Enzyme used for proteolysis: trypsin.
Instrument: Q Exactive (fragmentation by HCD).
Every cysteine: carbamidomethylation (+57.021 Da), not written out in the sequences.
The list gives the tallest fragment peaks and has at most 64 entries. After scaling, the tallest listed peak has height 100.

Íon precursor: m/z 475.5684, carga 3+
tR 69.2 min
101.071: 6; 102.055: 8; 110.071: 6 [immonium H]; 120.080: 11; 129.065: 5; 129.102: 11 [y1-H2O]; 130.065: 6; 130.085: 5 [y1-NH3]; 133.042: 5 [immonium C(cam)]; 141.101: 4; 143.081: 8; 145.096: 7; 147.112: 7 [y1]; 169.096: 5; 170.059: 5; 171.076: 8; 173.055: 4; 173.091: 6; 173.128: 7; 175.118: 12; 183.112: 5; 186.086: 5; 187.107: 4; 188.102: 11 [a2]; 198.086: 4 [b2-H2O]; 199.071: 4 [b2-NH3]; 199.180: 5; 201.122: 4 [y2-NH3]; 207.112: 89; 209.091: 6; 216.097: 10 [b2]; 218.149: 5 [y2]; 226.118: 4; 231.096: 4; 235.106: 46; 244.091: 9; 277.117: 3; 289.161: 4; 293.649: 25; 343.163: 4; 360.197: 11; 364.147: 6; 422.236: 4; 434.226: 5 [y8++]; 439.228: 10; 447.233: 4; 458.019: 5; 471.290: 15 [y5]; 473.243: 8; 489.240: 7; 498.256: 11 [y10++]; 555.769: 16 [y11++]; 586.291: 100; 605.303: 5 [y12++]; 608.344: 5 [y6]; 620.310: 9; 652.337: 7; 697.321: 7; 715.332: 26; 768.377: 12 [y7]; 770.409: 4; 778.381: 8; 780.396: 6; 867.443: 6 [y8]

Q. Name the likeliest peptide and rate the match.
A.
1. NTVDGAVCHPGVAK (very high)

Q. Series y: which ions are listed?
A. y1, y2, y5, y6, y7, y8, y10, y11 and y12.